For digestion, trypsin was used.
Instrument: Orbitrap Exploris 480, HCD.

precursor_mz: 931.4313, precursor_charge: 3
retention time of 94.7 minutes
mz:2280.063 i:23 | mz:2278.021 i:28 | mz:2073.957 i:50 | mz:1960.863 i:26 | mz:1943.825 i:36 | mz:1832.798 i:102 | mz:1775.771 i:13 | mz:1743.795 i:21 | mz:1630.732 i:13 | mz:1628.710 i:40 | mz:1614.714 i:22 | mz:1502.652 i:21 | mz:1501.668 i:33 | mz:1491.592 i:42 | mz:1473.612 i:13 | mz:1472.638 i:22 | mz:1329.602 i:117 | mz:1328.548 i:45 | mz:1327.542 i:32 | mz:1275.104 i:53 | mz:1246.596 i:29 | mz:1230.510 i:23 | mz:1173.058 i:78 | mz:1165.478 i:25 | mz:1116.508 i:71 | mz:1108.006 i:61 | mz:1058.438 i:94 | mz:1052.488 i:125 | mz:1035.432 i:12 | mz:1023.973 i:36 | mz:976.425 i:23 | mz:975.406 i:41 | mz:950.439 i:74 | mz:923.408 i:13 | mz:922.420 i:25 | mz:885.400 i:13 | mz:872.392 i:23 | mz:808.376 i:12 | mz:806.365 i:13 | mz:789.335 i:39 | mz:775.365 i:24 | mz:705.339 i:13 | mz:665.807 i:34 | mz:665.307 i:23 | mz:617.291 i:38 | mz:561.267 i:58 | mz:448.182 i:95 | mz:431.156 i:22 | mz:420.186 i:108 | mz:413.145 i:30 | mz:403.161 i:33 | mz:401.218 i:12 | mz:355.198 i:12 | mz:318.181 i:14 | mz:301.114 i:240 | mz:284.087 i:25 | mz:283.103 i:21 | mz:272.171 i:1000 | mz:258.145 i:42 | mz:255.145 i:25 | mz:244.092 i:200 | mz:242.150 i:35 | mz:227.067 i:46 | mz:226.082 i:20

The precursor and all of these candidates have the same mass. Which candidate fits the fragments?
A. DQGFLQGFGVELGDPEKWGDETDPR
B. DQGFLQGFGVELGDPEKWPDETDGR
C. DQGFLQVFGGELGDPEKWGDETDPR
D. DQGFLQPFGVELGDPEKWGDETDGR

A = DQGFLQGFGVELGDPEKWGDETDPR.

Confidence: 99%
Fragment ions:
226.082  b2-H2O
227.067  b2-NH3
242.150  int(LQ)
244.092  b2
255.145  y2-NH3
258.145  int(EK)
272.171  y2
283.103  b3-H2O
284.087  b3-NH3
301.114  b3
318.181  int(GFL)
355.198  int(PEK)
420.186  a4
431.156  b4-NH3
448.182  b4
561.267  b5
617.291  y5
665.307  y11 2+
665.807  y11 2+ M+1
789.335  y7
872.392  y15 2+
950.439  b9
975.406  y8
1023.973  y18 2+
1052.488  y19 2+
1108.006  y20-NH3 2+
1116.508  y20 2+
1173.058  y21 2+
1246.596  y22 2+
1275.104  y23 2+
1329.602  y11
1501.668  y13
1614.714  y14
1743.795  y15